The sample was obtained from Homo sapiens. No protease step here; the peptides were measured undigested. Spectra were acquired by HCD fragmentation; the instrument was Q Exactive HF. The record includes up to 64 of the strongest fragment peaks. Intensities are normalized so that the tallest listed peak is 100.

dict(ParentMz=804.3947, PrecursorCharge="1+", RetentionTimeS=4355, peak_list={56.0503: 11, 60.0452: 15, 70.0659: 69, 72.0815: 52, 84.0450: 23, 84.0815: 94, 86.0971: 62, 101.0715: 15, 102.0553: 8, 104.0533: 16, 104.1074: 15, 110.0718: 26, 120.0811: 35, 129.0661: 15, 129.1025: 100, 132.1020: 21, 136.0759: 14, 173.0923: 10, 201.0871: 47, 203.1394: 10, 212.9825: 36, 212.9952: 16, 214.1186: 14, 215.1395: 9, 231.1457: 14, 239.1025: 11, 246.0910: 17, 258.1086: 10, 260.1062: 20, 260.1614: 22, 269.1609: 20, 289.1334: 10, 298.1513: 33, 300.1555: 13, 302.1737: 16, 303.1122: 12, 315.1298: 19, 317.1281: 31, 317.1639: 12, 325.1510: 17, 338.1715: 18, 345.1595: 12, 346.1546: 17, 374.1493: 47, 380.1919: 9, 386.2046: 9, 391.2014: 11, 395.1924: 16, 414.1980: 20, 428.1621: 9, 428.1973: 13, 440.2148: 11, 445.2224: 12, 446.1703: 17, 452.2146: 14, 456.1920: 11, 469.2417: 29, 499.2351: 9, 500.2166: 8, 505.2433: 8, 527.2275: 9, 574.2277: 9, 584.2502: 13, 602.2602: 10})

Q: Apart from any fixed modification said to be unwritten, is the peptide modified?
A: Nope.

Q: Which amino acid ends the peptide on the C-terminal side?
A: Leucine or isoleucine, i.e. L/I.

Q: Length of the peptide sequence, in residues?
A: 9 residues.

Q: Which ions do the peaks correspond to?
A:
86.10 → imm L/I
72.08 → imm V
201.09 → b2
317.13 → int GMGA
84.05 → imm E-H2O
260.16 → y3
132.10 → y1
260.11 → int MGA
414.20 → b5
246.09 → int GGM
104.05 → imm M
214.12 → int VGG
300.16 → b3
584.25 → b7-H2O
303.11 → int GGMG
345.16 → int VGGM
391.20 → y4
203.14 → y2
602.26 → b7
173.09 → a2
386.20 → a5
527.23 → b6-H2O
102.06 → imm E
505.24 → y6

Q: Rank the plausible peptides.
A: AEVGGMGAL, 99%

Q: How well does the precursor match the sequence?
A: We calculate m/z 804.3920, so the error is +3.3 ppm.

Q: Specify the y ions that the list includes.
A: y1, y2, y3, y4 and y6.